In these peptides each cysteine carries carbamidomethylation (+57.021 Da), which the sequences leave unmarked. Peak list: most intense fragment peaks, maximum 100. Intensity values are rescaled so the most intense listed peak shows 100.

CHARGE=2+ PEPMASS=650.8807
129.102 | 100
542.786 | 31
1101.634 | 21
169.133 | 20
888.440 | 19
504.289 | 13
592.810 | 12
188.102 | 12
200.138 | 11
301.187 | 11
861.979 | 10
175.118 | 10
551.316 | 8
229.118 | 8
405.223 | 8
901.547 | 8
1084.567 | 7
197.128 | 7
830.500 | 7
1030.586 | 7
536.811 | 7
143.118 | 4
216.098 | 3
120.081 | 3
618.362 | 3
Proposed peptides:
1. AKAEALVDKLSR | 99%
Backbone bonds with an ion: 6 of 11
Protein match: Polyhydroxyalkanoic acid system protein (PP_5010, Q88D18)
Taxon: Pseudomonas putida
Precursor neutral mass: 1299.747 Da
Order taken from the database: A1-K2, L6-V7, D8-S11
Fragment annotation:
ion	m/z
y10	1101.634
b2	200.138
y1	175.118
y10²⁺	551.316
y8	901.547
y7	830.500
y9	1030.586
y5	618.362

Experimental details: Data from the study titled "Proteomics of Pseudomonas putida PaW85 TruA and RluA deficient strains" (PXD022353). This sample is of Pseudomonas putida KT2440 origin. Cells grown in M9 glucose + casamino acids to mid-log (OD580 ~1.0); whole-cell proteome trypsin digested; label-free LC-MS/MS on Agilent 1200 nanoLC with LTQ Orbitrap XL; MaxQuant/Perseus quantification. Sample conditions: strain: PaW85 (KT2440 isogenic); material: whole cells; genotype: wild type; medium: M9 glucose + casamino acids; time: mid-log phase. The digest was prepared with trypsin. Source instrument: LTQ Orbitrap XL.